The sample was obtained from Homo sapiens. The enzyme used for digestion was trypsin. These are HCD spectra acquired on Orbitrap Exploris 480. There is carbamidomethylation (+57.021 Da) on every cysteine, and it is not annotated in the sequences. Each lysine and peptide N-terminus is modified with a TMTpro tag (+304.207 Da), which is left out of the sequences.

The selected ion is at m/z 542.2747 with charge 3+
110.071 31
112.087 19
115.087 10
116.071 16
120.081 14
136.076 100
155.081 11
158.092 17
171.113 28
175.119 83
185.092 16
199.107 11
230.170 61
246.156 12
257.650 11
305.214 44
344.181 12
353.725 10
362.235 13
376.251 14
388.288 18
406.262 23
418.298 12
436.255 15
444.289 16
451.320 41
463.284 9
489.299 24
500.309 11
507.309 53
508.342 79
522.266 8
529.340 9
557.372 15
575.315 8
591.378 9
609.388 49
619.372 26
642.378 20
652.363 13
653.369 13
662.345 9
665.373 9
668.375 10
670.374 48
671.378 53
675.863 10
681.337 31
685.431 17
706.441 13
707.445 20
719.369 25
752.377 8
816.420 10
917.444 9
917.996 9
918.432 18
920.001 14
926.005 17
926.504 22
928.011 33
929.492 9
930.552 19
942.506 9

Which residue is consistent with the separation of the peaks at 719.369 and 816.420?
Observed 97.051, residue mass 97.053, matched to proline (P).

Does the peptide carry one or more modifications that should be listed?
No, nothing to report.

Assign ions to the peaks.
y1 +R (175.12) | y2 +A (246.16) | y5 +SLE (575.32) | y6 +S (662.35) | y7 +G (719.37) | y8 +P (816.42) | b1 +M (436.26) | b4 +MGG (681.34) | b5 +A (752.38) | y1-17 (158.09) | immonium R-17 (112.09) | tag ion (305.21)

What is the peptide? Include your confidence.
MMGGAGPGSSLEAR 99%

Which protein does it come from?
Protein Wiz (WIZ, O95785), residues 1113 to 1126.